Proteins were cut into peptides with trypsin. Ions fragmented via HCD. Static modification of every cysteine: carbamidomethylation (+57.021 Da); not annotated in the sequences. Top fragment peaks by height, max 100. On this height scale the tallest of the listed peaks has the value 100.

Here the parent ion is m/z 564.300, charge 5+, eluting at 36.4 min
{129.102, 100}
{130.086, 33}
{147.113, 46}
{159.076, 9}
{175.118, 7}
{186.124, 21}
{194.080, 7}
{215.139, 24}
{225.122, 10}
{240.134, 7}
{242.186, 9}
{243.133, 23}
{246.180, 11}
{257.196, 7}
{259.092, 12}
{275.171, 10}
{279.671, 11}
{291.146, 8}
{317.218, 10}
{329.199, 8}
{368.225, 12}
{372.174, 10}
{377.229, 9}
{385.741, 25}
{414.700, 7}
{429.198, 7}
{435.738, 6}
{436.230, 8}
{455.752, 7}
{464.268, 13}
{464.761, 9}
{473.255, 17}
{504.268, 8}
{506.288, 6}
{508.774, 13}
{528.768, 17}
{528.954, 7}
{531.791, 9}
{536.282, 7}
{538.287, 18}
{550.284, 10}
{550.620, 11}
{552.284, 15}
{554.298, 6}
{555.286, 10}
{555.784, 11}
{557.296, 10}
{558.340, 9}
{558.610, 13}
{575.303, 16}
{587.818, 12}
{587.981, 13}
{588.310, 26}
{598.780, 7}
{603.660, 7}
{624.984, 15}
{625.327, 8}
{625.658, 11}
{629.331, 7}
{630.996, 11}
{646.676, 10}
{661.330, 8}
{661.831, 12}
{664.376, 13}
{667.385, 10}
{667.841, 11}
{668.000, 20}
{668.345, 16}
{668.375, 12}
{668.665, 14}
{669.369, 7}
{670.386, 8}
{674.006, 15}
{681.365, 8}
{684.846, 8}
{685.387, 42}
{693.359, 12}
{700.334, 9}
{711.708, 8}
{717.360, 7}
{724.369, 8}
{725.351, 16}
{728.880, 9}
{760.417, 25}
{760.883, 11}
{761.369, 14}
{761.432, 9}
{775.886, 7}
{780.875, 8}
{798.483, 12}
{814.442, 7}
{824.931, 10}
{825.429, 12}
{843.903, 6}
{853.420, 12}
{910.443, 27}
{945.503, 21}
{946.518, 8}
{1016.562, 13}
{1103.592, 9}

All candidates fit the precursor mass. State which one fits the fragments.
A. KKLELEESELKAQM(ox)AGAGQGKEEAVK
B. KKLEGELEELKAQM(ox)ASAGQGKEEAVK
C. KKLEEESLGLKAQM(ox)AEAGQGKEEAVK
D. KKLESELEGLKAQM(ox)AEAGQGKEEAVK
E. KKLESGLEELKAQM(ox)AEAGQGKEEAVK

Answer B: KKLEGELEELKAQM(ox)ASAGQGKEEAVK. How many b and y ions match? 12 for A, 26 for B, 11 for C, 11 for D and 11 for E.

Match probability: 99%
Peak labels:
129.102,b2++
130.086,y1-NH3
147.113,y1
159.076,internal AS
186.124,b5+++
215.139,internal LE-CO
225.122,internal LE-H2O
242.186,internal KL
243.133,internal LE
246.180,y2
257.196,b2
259.092,internal EE
317.218,y3
429.198,internal LEGE
435.738,y8-H2O++
436.230,y8-NH3++
455.752,b8-NH3++
464.268,b8++
473.255,y9++
508.774,y10++
550.284,y16+++
550.620,y16+++ M+1
552.284,y11++
557.296,y5-H2O
575.303,y5
587.818,y12++
587.981,y17+++
588.310,y17+++ M+1
624.984,b17+++
629.331,y13-CH4SO++
630.996,y18+++
661.330,y13++
661.831,y13++ M+1
667.385,b6-H2O
674.006,y19+++
685.387,b6
693.359,y14-CH4SO++
711.708,y20+++
725.351,y14++
728.880,y15-CH4SO++
760.417,y7
760.883,y15++
798.483,b7
824.931,y16++
825.429,y16++ M+1
945.503,y9